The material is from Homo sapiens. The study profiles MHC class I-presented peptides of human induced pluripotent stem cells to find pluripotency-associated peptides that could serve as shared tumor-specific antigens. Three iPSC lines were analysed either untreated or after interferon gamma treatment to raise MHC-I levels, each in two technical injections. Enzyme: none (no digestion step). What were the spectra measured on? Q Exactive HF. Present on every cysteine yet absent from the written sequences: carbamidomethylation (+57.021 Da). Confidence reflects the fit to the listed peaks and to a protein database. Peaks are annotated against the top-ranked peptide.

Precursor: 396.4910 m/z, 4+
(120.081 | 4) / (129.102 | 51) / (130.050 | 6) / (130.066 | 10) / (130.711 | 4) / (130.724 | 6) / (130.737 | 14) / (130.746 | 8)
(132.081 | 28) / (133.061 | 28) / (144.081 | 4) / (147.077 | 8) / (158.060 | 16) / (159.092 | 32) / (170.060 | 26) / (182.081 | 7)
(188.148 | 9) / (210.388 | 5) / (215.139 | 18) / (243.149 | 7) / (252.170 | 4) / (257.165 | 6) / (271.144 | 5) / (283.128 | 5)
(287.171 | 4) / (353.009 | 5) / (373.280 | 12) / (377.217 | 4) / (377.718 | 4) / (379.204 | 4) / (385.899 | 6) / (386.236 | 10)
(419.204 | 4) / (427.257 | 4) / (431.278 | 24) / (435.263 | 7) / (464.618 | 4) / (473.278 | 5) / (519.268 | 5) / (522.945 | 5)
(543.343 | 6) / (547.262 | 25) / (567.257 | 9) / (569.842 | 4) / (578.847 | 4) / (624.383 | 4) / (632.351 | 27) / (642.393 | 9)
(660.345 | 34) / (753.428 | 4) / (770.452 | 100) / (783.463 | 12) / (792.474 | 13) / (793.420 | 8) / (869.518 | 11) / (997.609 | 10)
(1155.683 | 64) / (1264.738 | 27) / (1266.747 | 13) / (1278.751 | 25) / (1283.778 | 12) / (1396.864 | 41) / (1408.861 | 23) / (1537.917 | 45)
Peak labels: 130.050 y(1)-NH3, 147.077 y(1), 159.092 Imm-W, 287.171 internal KSA, 377.217 y(6)-NH3²⁺, 385.899 y(10)³⁺, 435.263 y(7)²⁺, 624.383 internal PERKL, 642.393 y(11)²⁺, 753.428 y(6)-NH3, 770.452 y(6), 869.518 y(7), 997.609 y(8), 1155.683 y(10), 1266.747 y(11)-NH3, 1283.778 y(11), 1396.864 y(12)
ID: WLKSAKVPERKLQ (0.99)
Molecular formula: C73H123N21O18
Mass error: -0.4 ppm
Matched intensity: 35%
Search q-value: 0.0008
Species: Homo sapiens